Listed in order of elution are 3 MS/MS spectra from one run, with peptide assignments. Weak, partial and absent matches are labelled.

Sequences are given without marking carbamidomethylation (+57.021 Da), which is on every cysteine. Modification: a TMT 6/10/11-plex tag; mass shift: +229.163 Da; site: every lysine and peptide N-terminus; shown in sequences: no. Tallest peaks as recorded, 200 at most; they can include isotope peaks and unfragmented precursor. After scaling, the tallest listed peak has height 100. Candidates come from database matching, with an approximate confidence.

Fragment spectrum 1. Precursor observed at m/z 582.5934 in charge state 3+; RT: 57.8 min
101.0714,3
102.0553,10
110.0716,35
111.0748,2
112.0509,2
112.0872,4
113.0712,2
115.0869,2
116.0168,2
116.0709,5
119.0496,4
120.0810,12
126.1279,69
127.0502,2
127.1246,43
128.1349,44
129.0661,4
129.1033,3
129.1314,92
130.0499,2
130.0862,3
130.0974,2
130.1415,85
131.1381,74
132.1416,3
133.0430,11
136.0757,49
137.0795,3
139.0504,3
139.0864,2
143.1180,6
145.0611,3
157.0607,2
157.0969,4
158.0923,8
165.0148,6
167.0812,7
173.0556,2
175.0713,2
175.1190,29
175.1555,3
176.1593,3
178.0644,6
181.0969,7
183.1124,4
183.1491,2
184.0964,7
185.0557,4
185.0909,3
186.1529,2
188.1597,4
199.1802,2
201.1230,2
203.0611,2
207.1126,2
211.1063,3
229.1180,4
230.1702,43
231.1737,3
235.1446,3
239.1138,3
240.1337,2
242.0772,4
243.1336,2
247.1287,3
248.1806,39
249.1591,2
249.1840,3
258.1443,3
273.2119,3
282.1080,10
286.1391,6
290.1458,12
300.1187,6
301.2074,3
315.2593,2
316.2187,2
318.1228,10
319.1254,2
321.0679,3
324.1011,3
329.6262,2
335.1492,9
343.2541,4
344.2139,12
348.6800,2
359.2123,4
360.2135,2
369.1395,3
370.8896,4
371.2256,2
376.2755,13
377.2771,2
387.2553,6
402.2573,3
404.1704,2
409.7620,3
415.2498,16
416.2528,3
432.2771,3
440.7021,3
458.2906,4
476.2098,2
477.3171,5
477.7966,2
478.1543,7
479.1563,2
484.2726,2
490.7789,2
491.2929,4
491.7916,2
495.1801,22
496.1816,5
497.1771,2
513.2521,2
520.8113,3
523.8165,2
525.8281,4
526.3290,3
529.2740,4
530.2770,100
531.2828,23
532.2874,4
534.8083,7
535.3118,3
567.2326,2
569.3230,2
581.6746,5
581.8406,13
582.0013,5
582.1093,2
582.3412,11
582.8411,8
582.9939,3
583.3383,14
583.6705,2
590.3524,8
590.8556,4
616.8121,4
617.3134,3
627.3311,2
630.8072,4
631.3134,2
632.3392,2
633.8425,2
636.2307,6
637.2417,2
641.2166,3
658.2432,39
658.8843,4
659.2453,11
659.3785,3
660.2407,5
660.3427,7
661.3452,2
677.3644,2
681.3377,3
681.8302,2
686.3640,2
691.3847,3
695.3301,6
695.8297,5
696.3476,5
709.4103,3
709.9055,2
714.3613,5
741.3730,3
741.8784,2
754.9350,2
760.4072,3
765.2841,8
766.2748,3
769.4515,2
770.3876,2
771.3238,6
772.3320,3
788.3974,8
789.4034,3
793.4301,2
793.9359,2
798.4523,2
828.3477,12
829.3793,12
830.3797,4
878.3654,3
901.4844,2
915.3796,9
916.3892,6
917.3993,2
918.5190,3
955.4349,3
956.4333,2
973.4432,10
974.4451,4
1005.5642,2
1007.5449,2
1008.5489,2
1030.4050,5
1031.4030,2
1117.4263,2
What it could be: {"NADPSDSGLYCCR with an M+2 precursor": 0.99}
Bonds covered: 12 of 12; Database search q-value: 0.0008; Protein: Hepatitis A virus cellular receptor 1 (MGC137099, Q2KII3); Stretches of unproven order: none
Ions assigned: [(112.0872, "imm(R-NH3)"), (126.1279, "tag reporter"), (127.0502, "int SG-H2O"), (127.1246, "tag reporter"), (128.1349, "tag reporter"), (129.1314, "tag reporter"), (130.1415, "tag reporter"), (131.1381, "tag reporter"), (132.1416, "tag reporter+i"), (133.0430, "imm(C(cam))"), (136.0757, "imm(Y)"), (137.0795, "imm(Y)+i"), (145.0611, "int SG"), (157.0969, "int PS-CO"), (158.0923, "y(1)-NH3"), (167.0812, "int PS-H2O"), (175.1190, "y(1)"), (185.0909, "int PS"), (230.1702, "cleaved tag"), (231.1737, "cleaved tag+i"), (240.1337, "int SGL-H2O"), (258.1443, "int SGL"), (282.1080, "int DPS-H2O"), (300.1187, "int DPS"), (316.2187, "a(1)"), (318.1228, "y(2)-NH3"), (319.1254, "y(2)-NH3+i"), (321.0679, "int CC"), (324.1011, "int YC"), (329.6262, "y(4)²⁺"), (335.1492, "y(2)"), (344.2139, "b(1)"), (387.2553, "a(2)"), (415.2498, "b(2)"), (416.2528, "b(2)+i"), (478.1543, "y(3)-NH3"), (479.1563, "y(3)-NH3+i"), (495.1801, "y(3)"), (496.1816, "y(3)+i"), (513.2521, "b(3)-NH3"), (530.2770, "b(3)"), (531.2828, "b(3)+i"), (532.2874, "b(3)+2i"), (627.3311, "b(4)"), (641.2166, "y(4)-NH3"), (658.2432, "y(4)"), (659.2453, "y(4)+i"), (686.3640, "a(5)"), (696.3476, "b(5)-H2O"), (714.3613, "b(5)"), (771.3238, "y(5)"), (772.3320, "y(5)+i"), (828.3477, "y(6)"), (915.3796, "y(7)"), (916.3892, "y(7)+i"), (917.3993, "y(7)+2i"), (955.4349, "b(8)-H2O"), (956.4333, "b(8)-H2O+i"), (973.4432, "b(8)"), (974.4451, "b(8)+i"), (1030.4050, "y(8)"), (1031.4030, "y(8)+i")]

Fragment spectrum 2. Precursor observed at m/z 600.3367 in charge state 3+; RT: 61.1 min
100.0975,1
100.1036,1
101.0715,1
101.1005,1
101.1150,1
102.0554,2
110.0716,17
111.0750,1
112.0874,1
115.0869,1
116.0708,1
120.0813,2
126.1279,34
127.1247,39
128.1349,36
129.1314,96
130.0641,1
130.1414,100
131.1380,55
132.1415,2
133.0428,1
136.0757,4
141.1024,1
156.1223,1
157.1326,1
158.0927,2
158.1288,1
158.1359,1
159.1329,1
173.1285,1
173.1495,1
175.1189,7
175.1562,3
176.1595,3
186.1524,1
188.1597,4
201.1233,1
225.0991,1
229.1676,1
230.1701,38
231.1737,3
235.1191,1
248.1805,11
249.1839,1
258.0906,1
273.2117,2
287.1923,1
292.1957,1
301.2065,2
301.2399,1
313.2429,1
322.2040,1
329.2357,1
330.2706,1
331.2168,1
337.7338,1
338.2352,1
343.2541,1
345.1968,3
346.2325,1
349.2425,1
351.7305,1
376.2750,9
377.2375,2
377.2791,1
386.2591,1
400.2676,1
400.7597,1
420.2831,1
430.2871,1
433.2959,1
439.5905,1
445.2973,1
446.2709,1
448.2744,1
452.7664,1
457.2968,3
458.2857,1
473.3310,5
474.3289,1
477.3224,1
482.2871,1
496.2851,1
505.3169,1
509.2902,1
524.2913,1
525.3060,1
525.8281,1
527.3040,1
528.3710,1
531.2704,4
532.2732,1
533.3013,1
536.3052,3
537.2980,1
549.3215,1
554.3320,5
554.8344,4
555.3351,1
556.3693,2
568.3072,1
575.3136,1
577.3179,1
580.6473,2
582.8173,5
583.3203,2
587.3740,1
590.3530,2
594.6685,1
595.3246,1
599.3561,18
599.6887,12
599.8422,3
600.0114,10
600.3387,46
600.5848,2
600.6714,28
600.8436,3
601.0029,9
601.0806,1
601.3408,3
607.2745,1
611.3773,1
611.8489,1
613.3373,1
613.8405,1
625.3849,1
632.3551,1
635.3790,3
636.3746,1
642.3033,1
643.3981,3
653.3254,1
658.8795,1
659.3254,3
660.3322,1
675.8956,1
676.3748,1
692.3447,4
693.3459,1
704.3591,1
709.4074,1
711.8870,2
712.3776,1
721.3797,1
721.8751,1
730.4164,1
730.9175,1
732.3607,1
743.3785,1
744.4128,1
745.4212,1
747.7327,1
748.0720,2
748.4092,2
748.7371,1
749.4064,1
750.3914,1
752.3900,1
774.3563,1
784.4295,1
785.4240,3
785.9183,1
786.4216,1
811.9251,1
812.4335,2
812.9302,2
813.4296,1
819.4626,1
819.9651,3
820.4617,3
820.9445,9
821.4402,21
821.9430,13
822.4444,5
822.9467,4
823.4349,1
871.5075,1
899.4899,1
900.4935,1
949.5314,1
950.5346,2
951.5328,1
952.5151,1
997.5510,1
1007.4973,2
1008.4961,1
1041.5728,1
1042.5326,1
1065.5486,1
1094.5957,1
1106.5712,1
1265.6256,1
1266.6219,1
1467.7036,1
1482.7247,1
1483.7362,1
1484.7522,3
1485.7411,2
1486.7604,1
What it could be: {"FAEDKDVCK": 0.99}
Bonds covered: 8 of 8; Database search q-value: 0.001; Protein: Albumin (ALB, P02769); Stretches of unproven order: none
Ions assigned: [(102.0554, "imm(E)"), (120.0813, "imm(F)"), (126.1279, "tag reporter"), (127.1247, "tag reporter"), (128.1349, "tag reporter"), (129.1314, "tag reporter"), (130.1414, "tag reporter"), (131.1380, "tag reporter"), (132.1415, "tag reporter+i"), (133.0428, "imm(C(cam))"), (230.1701, "cleaved tag"), (231.1737, "cleaved tag+i"), (349.2425, "a(1)"), (376.2750, "y(1)"), (377.2375, "b(1)"), (377.2791, "y(1)+i"), (420.2831, "a(2)"), (448.2744, "b(2)"), (525.3060, "b(5)²⁺"), (536.3052, "y(2)"), (549.3215, "a(3)"), (554.3320, "y(5)²⁺"), (554.8344, "y(5)²⁺+i"), (555.3351, "y(5)²⁺+2i"), (577.3179, "b(3)"), (582.8173, "b(6)²⁺"), (583.3203, "b(6)²⁺+i"), (600.3387, "p³⁺"), (600.6714, "p³⁺+i"), (601.0029, "p³⁺+2i"), (601.3408, "p³⁺+3i"), (611.8489, "y(6)²⁺"), (632.3551, "b(7)²⁺"), (635.3790, "y(3)"), (692.3447, "b(4)"), (693.3459, "b(4)+i"), (711.8870, "y(8)²⁺")]

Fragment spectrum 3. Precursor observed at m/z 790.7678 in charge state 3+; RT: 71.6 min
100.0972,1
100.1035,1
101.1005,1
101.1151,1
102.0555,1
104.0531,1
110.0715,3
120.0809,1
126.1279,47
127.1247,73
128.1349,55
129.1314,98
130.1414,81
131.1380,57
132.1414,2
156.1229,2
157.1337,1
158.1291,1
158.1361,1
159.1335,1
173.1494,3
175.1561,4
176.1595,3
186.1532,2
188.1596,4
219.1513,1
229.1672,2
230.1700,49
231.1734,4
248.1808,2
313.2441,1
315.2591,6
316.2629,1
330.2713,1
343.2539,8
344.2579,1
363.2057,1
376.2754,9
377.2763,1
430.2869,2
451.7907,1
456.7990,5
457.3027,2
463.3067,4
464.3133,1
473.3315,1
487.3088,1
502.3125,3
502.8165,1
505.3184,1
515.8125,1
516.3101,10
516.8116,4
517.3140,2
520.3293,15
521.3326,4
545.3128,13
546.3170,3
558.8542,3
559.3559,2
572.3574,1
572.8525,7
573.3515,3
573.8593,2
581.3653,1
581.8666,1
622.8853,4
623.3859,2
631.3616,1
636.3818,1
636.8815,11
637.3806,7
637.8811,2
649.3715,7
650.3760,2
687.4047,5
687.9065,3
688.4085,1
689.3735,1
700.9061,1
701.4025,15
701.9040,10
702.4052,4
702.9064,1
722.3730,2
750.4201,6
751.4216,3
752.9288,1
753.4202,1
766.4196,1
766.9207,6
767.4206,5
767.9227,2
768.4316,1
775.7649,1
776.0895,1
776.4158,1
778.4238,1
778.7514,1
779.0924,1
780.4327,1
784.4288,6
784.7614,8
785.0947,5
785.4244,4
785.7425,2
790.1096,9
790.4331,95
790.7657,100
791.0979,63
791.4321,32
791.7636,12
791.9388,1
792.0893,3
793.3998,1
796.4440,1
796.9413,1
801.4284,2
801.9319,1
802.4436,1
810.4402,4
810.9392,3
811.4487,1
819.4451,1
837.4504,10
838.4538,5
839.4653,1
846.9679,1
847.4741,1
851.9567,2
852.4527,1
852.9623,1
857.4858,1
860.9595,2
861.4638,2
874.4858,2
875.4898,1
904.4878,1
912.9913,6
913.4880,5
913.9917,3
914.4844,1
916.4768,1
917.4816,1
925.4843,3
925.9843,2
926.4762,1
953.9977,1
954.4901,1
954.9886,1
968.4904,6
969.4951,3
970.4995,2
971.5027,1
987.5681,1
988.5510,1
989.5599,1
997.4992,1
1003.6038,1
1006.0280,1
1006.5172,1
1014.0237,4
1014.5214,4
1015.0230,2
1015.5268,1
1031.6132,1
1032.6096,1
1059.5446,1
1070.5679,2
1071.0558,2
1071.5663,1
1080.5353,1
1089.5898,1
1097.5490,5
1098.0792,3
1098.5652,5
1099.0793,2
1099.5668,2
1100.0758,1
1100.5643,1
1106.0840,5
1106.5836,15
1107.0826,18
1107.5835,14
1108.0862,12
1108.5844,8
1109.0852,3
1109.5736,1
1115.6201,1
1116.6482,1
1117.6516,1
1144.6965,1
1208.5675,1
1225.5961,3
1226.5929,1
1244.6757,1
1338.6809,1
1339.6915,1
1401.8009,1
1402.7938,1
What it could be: unassigned

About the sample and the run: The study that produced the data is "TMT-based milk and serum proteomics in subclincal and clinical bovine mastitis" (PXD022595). Sample source (organism): Bos taurus. Experimental condition: material: serum. Protein cleavage by trypsin. The instrument in this experiment was Q Exactive.